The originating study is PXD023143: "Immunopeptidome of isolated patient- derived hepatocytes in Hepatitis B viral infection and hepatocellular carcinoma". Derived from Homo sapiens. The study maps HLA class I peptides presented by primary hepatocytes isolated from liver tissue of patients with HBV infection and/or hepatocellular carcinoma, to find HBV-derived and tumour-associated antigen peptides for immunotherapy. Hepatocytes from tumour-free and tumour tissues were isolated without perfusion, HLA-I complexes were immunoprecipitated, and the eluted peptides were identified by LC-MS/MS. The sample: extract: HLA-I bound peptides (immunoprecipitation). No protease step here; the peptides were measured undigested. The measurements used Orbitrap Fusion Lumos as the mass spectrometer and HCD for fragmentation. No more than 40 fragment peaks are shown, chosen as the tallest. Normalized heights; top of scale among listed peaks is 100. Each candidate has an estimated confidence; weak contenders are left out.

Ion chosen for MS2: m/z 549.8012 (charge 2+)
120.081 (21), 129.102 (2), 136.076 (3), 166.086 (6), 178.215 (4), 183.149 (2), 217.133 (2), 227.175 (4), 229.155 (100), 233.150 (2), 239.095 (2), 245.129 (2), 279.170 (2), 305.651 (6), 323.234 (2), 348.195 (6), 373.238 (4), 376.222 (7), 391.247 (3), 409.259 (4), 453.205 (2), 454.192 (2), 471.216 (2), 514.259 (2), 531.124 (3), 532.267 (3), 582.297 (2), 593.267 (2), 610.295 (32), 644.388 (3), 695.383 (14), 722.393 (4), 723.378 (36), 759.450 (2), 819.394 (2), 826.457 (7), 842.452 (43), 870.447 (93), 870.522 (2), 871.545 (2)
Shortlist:
- [Gln->pyro-Glu]-QDLNRIFPL [secure, 99%]
Modifications: cyclisation to pyroglutamate on the N-terminus; Molecular formula: C51H79N13O14; Calculated mass: 1097.5869 Da; Mass error: +0.8 ppm; Bond coverage: 5 of 8; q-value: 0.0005; Protein match: Serglycin (SRGN, P10124); Organism: Homo sapiens; Residues whose order the peaks leave open: Q1-L3, P8-L9
Peak labels:
* 229.155 = y2
* 376.222 = y3
* 759.450 = y6
* 454.192 = b4
* 610.295 = b5
* 305.651 = b5++
* 723.378 = b6
* 870.447 = b7
* 593.267 = b5-NH3
* 582.297 = a5
* 695.383 = a6
* 842.452 = a7
* 217.133 = internal FP-CO
* 245.129 = internal FP
* 120.081 = F immonium